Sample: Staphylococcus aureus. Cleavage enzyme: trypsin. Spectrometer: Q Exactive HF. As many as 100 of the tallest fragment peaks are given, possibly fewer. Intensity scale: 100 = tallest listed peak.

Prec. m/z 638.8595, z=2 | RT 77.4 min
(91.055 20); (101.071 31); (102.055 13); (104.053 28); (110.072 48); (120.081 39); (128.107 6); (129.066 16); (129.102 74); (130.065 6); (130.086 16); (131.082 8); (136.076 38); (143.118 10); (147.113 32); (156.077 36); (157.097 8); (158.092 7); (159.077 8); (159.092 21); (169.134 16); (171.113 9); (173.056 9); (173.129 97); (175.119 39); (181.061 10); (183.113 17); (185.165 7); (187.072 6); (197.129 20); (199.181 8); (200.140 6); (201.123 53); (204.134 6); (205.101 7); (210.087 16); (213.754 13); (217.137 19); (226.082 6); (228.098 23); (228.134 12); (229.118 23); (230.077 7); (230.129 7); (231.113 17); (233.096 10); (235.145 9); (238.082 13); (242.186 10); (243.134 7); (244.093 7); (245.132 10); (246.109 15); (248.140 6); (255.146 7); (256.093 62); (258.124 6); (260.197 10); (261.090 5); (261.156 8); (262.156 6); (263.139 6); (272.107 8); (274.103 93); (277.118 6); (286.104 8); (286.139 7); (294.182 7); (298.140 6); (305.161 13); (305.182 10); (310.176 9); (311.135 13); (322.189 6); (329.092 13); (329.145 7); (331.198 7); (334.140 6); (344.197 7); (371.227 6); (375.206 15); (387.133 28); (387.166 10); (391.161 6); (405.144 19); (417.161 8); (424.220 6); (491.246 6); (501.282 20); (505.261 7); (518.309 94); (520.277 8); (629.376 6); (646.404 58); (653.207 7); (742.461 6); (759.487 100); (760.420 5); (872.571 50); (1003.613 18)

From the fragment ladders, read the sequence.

For precursor m/z 638.8595 and charge 2+: neutral mass 1275.704 Da.

In the y series, reading runs from the C-terminus and begins at water plus a proton (19.018):
y1 175.119: +156.101 = R
y2 322.189: +147.070 = F
y4 518.309: +196.120 = a gap consistent with P + V
y5 646.404: +128.095 = K
y6 759.487: +113.083 = L/I
y7 872.571: +113.084 = L/I
y8 1003.613: +131.042 = M
Between the last y ion and the whole peptide (MH+): 273.10 = a gap consistent with C(+57.02) + L/I, or S + W

b series | from N-terminus | start H+ (1.007):
b2 173.056: +172.049 = a gap consistent with D + G
b3 274.103: +101.047 = T
b4 405.144: +131.041 = M

Result: <172.049>TMLLK<196.120>FR, incomplete where a mass is shown. Read L as L or I.

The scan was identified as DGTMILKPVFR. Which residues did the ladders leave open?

Gap 172.049 -> DG (172.048)
Gap 196.120 -> PV (196.121)
Its calculated mass is 1275.701 Da, and the precursor gives 1275.704.

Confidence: 99%
Peak assignments:
m/z 104.053: M immonium
m/z 120.081: F immonium
m/z 158.092: y1-NH3
m/z 173.056: b2
m/z 175.119: y1
m/z 246.109: a3
m/z 256.093: b3-H2O
m/z 274.103: b3
m/z 305.161: y2-NH3
m/z 322.189: y2
m/z 344.197: int(PVF)
m/z 387.133: b4-H2O
m/z 405.144: b4
m/z 501.282: y4-NH3
m/z 518.309: y4
m/z 629.376: y5-NH3
m/z 646.404: y5
m/z 742.461: y6-NH3
m/z 759.487: y6
m/z 872.571: y7
m/z 1003.613: y8